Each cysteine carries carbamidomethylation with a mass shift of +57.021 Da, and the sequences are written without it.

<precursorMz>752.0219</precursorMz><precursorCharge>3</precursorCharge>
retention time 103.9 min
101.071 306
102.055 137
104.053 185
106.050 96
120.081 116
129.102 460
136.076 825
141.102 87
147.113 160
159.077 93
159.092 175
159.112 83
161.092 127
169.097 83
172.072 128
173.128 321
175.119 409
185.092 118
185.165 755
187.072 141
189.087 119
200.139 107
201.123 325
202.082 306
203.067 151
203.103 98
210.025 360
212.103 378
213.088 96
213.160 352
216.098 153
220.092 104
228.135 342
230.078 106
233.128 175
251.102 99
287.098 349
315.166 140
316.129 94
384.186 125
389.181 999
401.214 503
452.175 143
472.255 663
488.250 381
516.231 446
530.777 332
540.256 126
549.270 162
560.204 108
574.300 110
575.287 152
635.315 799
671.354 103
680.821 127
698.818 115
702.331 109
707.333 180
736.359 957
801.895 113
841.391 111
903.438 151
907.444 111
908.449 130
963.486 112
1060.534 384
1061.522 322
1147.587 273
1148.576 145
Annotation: 175.119 y1; 401.214 y3; 472.255 y4; 635.315 y5; 736.359 y6; 963.486 y8; 1060.534 y9; 530.777 y9 2+; 1147.587 y10; 574.300 y10 2+; 172.072 b2; 287.098 b3; 384.186 y3-NH3; 680.821 y12-NH3 2+; 102.055 immonium E; 136.076 immonium Y
Likeliest peptide: GNDYSILNTESPNLTYAPER
Probability correct: 99%
Also possible: n/a
Theoretical neutral mass: 2253.0550 Da

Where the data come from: Digest: trypsin. Peptides were fragmented with HCD and the spectra were recorded on Q Exactive HF.